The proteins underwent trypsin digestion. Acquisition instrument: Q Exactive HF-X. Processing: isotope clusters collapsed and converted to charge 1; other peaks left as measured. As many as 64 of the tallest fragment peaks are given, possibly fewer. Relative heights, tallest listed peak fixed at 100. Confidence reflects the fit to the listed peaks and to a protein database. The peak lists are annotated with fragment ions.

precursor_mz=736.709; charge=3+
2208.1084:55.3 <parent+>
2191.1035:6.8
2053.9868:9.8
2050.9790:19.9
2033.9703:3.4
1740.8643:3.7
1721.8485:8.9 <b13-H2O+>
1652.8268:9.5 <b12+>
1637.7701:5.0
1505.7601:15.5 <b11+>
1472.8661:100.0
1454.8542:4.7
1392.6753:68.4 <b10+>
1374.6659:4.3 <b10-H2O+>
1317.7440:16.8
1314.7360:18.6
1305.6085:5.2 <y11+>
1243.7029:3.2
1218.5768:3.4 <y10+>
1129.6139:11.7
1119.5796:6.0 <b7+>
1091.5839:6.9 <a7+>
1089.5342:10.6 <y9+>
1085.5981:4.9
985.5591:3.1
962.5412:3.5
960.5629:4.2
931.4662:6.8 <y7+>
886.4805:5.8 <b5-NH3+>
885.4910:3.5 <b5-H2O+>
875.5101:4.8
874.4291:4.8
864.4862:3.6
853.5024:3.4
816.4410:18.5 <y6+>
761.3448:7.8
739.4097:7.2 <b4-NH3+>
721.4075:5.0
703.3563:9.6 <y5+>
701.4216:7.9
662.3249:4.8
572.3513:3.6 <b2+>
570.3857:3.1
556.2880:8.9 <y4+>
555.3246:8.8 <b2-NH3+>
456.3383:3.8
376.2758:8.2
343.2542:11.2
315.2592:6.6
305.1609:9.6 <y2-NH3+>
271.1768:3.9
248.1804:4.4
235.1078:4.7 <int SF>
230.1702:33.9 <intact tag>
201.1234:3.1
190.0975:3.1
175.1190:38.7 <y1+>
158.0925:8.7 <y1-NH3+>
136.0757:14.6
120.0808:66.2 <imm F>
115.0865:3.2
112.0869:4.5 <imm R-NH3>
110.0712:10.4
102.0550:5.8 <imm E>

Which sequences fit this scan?
[+229.1629]-WRPSFSEGTDLFSFFR (confidence 0.99)

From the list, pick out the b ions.
b2, b7, b10, b11 and b12.

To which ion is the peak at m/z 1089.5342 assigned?
m/z 1089.5342, ion y9+, the last 9 residues (GTDLFSFFR), charge 1+.

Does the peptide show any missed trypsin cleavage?
There are none.